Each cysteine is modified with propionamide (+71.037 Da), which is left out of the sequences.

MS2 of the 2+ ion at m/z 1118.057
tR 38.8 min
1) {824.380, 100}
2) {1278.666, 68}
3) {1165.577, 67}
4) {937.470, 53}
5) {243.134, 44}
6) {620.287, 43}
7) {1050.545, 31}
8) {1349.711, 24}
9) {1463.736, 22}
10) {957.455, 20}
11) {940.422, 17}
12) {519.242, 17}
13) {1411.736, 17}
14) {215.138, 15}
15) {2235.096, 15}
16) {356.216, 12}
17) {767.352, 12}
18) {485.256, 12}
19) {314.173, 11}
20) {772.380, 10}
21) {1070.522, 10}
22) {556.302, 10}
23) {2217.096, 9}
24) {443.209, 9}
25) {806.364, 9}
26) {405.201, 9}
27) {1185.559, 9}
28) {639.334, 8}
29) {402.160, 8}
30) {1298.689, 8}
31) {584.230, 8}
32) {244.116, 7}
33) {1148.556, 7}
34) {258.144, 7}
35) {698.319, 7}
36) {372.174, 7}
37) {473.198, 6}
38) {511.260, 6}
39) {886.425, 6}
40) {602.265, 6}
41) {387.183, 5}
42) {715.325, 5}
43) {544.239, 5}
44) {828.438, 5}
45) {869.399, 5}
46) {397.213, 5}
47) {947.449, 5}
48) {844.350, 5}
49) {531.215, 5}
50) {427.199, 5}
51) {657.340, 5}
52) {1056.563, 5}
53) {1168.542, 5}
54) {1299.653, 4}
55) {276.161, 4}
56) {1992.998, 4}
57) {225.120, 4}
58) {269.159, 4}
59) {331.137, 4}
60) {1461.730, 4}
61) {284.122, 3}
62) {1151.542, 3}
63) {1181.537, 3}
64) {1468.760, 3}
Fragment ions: 405.201 y3 +EEK, 519.242 y4 +N, 620.287 y5 +T, 767.352 y6 +F, 824.380 y7 +G, 937.470 y8 +L, 1050.545 y9 +I, 1165.577 y10 +D, 1278.666 y11 +I, 1349.711 y12 +A, 1463.736 y13 +N, 1992.998 y18, 243.134 b2 +LE, 356.216 b3 +L, 485.256 b4 +E, 556.302 b5 +A, 657.340 b6 +T, 772.380 b7 +D, 886.425 b8 +N, 957.455 b9 +A, 1070.522 b10 +I, 1185.559 b11 +D, 1411.736 b13 +IL, 1468.760 b14 +G, 258.144 y2-H2O, 387.183 y3-H2O, 806.364 y7-H2O, 1148.556 y10-NH3, 225.120 b2-H2O, 639.334 b6-H2O, 869.399 b8-NH3, 940.422 b9-NH3, 1168.542 b11-NH3, 215.138 a2, 2235.096 precursor, 314.173 internal-LEA, 402.160 internal-ATDN
Interpretation: LELEATDNAIDILGFTNEEK [99%]
Modifications: none; Share of listed intensity explained: 83%; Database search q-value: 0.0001

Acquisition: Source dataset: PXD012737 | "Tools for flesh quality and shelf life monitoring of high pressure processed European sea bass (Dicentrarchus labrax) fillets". Organism: Dicentrarchus labrax. Sample conditions: run type: pooled QC. Proteins were cut into peptides with trypsin. The peptides were measured on TripleTOF 5600.